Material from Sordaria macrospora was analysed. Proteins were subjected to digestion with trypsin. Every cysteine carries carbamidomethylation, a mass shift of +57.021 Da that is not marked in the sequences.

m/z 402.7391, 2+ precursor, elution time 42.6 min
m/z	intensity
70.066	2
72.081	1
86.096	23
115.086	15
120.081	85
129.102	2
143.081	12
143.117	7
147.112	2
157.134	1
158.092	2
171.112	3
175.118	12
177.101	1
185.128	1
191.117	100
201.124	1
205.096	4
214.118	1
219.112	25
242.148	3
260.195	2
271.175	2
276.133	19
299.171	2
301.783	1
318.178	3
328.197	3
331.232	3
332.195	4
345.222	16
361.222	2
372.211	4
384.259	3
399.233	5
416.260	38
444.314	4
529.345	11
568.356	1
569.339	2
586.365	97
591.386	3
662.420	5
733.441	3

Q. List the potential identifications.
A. AFGLAGIR
Assignment confidence: 0.99
Close rivals: none

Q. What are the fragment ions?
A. 175.118: y1; 345.222: y3; 416.260: y4; 529.345: y5; 586.365: y6; 219.112: b2; 276.133: b3; 158.092: y1-NH3; 271.175: y2-NH3; 328.197: y3-NH3; 399.233: y4-NH3; 569.339: y6-NH3; 191.117: a2; 143.117: int GL-CO; 157.134: int LA-CO; 171.112: int GL; 177.101: int FG-CO; 185.128: int LA; 205.096: int FG; 242.148: int GLA; 299.171: int GLAG; 318.178: int FGL; 86.096: L/I immonium; 120.081: F immonium
Further peaks fit a co-eluting peptide: AAAFLALK (2+, m/z 402.75): 143.081: b2; 147.112: y1; 214.118: b3; 260.195: y2; 331.232: y3; 444.314: y4; 591.386: y5; 662.420: y6